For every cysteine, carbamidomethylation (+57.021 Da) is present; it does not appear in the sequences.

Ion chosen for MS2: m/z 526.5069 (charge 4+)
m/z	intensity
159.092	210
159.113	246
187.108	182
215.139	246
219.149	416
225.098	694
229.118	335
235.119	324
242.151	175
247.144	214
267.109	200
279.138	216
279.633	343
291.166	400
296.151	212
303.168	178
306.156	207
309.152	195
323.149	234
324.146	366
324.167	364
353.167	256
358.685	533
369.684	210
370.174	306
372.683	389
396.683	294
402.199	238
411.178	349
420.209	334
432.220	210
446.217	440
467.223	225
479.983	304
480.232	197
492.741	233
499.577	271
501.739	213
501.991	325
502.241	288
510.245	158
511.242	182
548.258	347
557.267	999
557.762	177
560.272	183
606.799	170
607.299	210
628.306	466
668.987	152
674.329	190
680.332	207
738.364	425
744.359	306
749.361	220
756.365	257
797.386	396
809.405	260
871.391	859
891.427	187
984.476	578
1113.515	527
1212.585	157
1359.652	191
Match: VSHWPHFVEIDQAHESGK
Confidence: 99%
Modified residues: none | Elemental formula: C95H135N27O28 | Calculated monoisotopic mass: 2101.9970 Da | Mass error: +0.7 ppm | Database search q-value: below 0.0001 | Taxon: Flavobacterium johnsoniae | Neutral mass: 2101.998 Da
Matched peaks:
- y(3), 291.166
- y(4), 420.209
- y(5), 557.267
- y(5)++, 279.138
- y(6), 628.306
- y(7), 756.365
- y(8), 871.391
- y(9), 984.476
- y(9)++, 492.741
- y(10), 1113.515
- y(11), 1212.585
- y(11)++, 606.799
- y(12), 1359.652
- y(12)++, 680.332
- y(13)+++, 499.577
- y(14)++, 797.386
- y(16)++++, 479.983
- y(17)++++, 501.739
- b(2), 187.108
- b(3), 324.167
- b(4), 510.245
- b(5), 607.299
- b(6), 744.359
- b(6)++, 372.683
- b(7), 891.427
- b(7)++, 446.217
- b(9)++, 560.272
- b(11)++, 674.329
- b(12)++, 738.364
- y(4)-H2O, 402.199
- y(7)-H2O++, 369.684
- y(7)-NH3++, 370.174
- y(10)-H2O++, 548.258
- b(3)-H2O, 306.156
- a(2), 159.113
- int FV-CO, 219.149
- int SH, 225.098
- int VE, 229.118
- int PH, 235.119
- int FV, 247.144
- int HE, 267.109
- int HW-CO, 296.151
- int HW, 324.146
- int SHW, 411.178
- imm(W), 159.092
- y(16)++++ isotope, 480.232
- y(17)++++ isotope, 501.991
- y(17)++++ 2nd isotope, 502.241

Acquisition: Sample source (organism): Flavobacterium johnsoniae UW101. Conditions of this sample: strain: UW101; extract: SDS-PAGE gel bands, trypsin digest. The protease used was trypsin. Analysis was carried out on Orbitrap Fusion Lumos.